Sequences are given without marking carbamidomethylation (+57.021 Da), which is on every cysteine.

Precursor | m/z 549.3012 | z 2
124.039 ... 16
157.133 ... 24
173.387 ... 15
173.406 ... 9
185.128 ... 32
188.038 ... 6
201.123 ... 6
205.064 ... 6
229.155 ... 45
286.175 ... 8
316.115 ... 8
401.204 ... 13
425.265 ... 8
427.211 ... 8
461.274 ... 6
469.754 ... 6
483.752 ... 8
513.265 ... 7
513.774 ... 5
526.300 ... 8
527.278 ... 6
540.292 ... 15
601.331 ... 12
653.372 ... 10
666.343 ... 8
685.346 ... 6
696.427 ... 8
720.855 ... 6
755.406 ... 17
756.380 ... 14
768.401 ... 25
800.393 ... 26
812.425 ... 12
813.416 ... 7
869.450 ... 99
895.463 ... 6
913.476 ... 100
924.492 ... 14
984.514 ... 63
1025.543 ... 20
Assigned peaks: 229.155 y2, 286.175 y3, 800.393 y8, 913.476 y9, 984.514 y10, 185.128 b2, 755.406 b7, 812.425 b8, 869.450 b9, 483.752 b10^2+, 895.463 y9-H2O, 157.133 a2, 540.292 parent-H2O^2+
Proposed sequence: IALDRGEGGPL
Estimated probability: 0.99
PTMs: none | Matched intensity: 64% | Source protein: Inositol-3-phosphate synthase (ino1, A0A0D8FT57) | Protein's organism: Ferrimicrobium acidiphilum | Measured neutral mass: 1096.588 Da | Specificity: one end was not made by the enzyme

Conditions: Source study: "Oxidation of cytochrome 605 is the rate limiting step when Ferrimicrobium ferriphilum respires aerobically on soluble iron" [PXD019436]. The sample comes from Ferrimicrobium acidiphilum DSM 19497. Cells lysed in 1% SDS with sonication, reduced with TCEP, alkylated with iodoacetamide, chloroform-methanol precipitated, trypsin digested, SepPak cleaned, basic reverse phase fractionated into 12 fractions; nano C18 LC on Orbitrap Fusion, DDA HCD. Conditions of this sample: run type: fraction series; strain: DSM 19497; material: cells; fraction: basic reverse phase fraction 06. Enzyme used for proteolysis: trypsin. Instrument = Orbitrap Fusion; fragmentation = HCD.